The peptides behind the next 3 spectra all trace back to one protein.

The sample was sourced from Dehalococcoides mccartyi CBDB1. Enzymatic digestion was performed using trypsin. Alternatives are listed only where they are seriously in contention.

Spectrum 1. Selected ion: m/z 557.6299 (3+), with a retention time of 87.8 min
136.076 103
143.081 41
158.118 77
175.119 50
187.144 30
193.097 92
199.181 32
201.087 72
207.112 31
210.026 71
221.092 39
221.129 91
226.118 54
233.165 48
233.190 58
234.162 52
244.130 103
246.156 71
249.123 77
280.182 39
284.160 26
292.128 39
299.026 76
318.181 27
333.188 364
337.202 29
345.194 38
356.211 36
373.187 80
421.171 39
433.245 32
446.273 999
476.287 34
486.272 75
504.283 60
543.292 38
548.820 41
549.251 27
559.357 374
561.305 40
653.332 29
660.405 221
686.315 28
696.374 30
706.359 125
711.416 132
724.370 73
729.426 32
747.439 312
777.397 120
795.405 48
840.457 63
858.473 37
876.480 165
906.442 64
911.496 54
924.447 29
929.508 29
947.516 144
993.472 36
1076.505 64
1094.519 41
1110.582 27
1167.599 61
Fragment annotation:
m/z 175.119: y1
m/z 246.156: y2
m/z 333.188: y3
m/z 446.273: y4
m/z 559.357: y5
m/z 280.182: y5 2+
m/z 660.405: y6
m/z 747.439: y7
m/z 876.480: y8
m/z 947.516: y9
m/z 1110.582: y10
m/z 1167.599: y11
m/z 143.081: b2
m/z 244.130: b3
m/z 504.283: b5
m/z 561.305: b6
m/z 724.370: b7
m/z 795.405: b8
m/z 924.447: b9
m/z 729.426: y7-H2O
m/z 858.473: y8-H2O
m/z 929.508: y9-H2O
m/z 226.118: b3-H2O
m/z 373.187: b4-H2O
m/z 486.272: b5-H2O
m/z 543.292: b6-H2O
m/z 706.359: b7-H2O
m/z 777.397: b8-H2O
m/z 906.442: b9-H2O
m/z 993.472: b10-H2O
m/z 1094.519: b11-H2O
m/z 476.287: a5
m/z 696.374: a7
m/z 193.097: internal GY-CO
m/z 201.087: internal AE
m/z 221.092: internal GY
m/z 221.129: internal TF-CO
m/z 249.123: internal TF
m/z 292.128: internal GYA
m/z 318.181: internal FLG
m/z 421.171: internal GYAE
m/z 433.245: internal ATFL
m/z 136.076: Imm-Y
Peptide call: AATFLGYAESTIISAR [0.99]

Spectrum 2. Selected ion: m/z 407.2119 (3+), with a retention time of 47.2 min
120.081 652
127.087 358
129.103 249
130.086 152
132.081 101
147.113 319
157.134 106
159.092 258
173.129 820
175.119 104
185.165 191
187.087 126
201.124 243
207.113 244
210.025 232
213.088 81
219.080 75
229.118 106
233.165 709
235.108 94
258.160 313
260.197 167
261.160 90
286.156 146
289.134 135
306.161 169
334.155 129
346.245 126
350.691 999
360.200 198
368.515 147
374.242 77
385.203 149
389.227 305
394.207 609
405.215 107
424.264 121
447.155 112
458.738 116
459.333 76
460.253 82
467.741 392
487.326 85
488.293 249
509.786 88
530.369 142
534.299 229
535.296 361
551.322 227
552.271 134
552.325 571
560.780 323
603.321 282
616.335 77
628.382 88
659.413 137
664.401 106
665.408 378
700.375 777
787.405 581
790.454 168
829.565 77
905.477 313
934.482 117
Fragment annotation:
m/z 175.119: y1
m/z 360.200: y3
m/z 488.293: y4
m/z 603.321: y5
m/z 700.375: y6
m/z 350.691: y6 2+
m/z 787.405: y7
m/z 394.207: y7 2+
m/z 934.482: y8
m/z 467.741: y8 2+
m/z 560.780: y9 2+
m/z 286.156: b2
m/z 385.203: y7-H2O 2+
m/z 458.738: y8-H2O 2+
m/z 552.271: y9-NH3 2+
m/z 258.160: a2
m/z 207.113: internal FS-CO
m/z 213.088: internal PD
m/z 235.108: internal FS
m/z 306.161: internal WF-CO
m/z 334.155: internal WF
m/z 120.081: Imm-F
m/z 159.092: Imm-W
Peptide call: VWFSPDKANR [0.99]

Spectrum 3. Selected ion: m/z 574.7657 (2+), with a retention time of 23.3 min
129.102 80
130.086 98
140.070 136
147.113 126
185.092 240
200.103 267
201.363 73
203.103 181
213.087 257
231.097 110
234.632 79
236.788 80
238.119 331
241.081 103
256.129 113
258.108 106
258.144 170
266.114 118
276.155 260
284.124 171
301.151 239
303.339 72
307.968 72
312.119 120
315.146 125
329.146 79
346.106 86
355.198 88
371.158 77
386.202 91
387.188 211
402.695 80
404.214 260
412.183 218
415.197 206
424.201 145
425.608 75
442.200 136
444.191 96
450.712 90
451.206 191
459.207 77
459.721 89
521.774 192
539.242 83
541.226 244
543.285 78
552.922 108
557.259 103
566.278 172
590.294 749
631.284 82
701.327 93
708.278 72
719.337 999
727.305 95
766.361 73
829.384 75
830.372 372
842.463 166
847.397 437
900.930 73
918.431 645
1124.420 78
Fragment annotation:
m/z 147.113: y1
m/z 276.155: y2
m/z 404.214: y3
m/z 590.294: y4
m/z 719.337: y5
m/z 847.397: y6
m/z 424.201: y6 2+
m/z 918.431: y7
m/z 459.721: y7 2+
m/z 231.097: b2
m/z 129.102: y1-H2O
m/z 130.086: y1-NH3
m/z 258.144: y2-H2O
m/z 386.202: y3-H2O
m/z 387.188: y3-NH3
m/z 701.327: y5-H2O
m/z 829.384: y6-H2O
m/z 830.372: y6-NH3
m/z 415.197: y6-H2O 2+
m/z 450.712: y7-H2O 2+
m/z 451.206: y7-NH3 2+
m/z 213.087: b2-H2O
m/z 284.124: b3-H2O
m/z 412.183: b4-H2O
m/z 541.226: b5-H2O
m/z 727.305: b6-H2O
m/z 203.103: a2
m/z 200.103: internal AQ
m/z 258.108: internal QE
m/z 301.151: internal TAQ
m/z 315.146: internal WQ
m/z 329.146: internal AQE
m/z 444.191: internal QEW
Peptide call: ETAQEWQEK [0.99]

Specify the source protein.
Reductive dehalogenase (CVH13_01062, A0A2J1DWK1).

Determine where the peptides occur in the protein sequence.
ETAQEWQEK (86-94), VWFSPDKANR (205-214), AATFLGYAESTIISAR (270-285).

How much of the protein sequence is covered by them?
35 of 488 residues; coverage 7%.